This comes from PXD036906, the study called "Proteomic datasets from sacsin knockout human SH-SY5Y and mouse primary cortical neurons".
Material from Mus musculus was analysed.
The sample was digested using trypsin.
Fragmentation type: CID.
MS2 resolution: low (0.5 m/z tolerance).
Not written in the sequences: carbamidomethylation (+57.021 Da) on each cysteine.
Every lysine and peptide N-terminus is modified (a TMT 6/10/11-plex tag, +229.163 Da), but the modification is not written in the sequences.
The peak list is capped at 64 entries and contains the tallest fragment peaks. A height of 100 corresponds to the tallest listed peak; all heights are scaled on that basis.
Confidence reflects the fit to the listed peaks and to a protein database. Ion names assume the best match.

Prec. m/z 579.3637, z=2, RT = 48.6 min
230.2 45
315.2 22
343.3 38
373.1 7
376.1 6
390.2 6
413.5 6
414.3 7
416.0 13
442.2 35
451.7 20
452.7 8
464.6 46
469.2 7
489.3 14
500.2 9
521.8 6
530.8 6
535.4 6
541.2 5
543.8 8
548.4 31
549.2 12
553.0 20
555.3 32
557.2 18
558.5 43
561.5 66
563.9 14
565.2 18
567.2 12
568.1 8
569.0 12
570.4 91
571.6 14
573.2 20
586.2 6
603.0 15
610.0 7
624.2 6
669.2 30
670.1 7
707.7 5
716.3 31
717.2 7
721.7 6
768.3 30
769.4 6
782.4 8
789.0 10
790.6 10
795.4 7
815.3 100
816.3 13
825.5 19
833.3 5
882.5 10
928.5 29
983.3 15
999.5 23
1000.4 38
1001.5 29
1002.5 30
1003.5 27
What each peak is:
a(1)+ 315.2
b(1)+ 343.3
y(4)-NH3+ 373.1
y(4)+ 390.2
a(2)+ 414.3
b(2)+ 442.2
y(5)+ 489.3
b(3)+ 555.3
parent-H2O++ 570.4
y(6)-NH3+ 586.2
y(6)+ 603.0
b(4)+ 669.2
b(4)+ 13C 670.1
y(7)+ 716.3
y(7)+ 13C 717.2
b(5)+ 768.3
b(5)+ 13C 769.4
y(8)+ 815.3
y(8)+ 13C 816.3
b(6)+ 825.5
b(7)+ 882.5
Best candidate: IVINVGGTR (99%)
Mods: only the fixed ones
Intensity explained: 42%
Bond coverage: 7 of 8
Organism: Mus musculus
Neutral mass: 1156.713 Da
Stretches of unproven order: T8-R9